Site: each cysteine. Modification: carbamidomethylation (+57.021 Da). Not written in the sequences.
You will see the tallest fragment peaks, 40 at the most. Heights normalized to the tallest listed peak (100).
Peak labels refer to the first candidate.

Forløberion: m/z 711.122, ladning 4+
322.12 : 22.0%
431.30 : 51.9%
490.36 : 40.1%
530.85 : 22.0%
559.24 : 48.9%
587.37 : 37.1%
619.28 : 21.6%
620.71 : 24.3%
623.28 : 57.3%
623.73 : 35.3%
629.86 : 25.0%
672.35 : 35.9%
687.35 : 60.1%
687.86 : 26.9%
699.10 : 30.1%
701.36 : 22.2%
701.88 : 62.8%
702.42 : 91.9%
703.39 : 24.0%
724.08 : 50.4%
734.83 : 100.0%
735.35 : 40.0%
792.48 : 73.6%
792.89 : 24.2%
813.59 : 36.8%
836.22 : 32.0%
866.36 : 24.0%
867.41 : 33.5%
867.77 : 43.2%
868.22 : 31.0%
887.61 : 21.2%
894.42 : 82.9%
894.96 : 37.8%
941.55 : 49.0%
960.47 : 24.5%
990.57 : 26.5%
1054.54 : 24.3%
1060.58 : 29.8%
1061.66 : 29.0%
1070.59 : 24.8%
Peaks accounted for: 322.12 y2 +FR, 619.28 y5 +PAE, 960.47 y8 +PED, 734.83 y13²⁺, 490.36 y13³⁺, 866.36 y15²⁺ +FD, 894.42 y16²⁺ +G, 724.08 y20³⁺, 867.77 y24³⁺, 559.24 b5, 672.35 b6 +I, 687.35 b13²⁺, 1070.59 y9-H2O, 629.86 b12²⁺ or y11²⁺, 792.48 y14²⁺ or b15²⁺, 941.55 b9 or b18²⁺, 1054.54 b10 or b20²⁺
Proposed peptides:
1. LKPGYIPGDLGFDPLGLKPEDPAEFR | very high
Modified residues: none; Molecular formula: C133H201N31O38; Calculated monoisotopic mass: 2840.4749 Da; Share of listed intensity explained: 48%; Backbone bonds with an ion: 9 of 25; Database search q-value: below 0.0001; Precursor neutral mass: 2840.459 Da

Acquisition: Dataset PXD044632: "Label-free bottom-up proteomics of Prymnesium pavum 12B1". organism=Prymnesium parvum. Experimental condition: strain: 12B1; material: lyophilized cell pellet; extract: tryptic peptides (urea/SDS lysate). Proteins were digested with trypsin. Spectra from Orbitrap Fusion, fragmentation method CID. Fragment masses are of low resolution, good to about 0.5 m/z.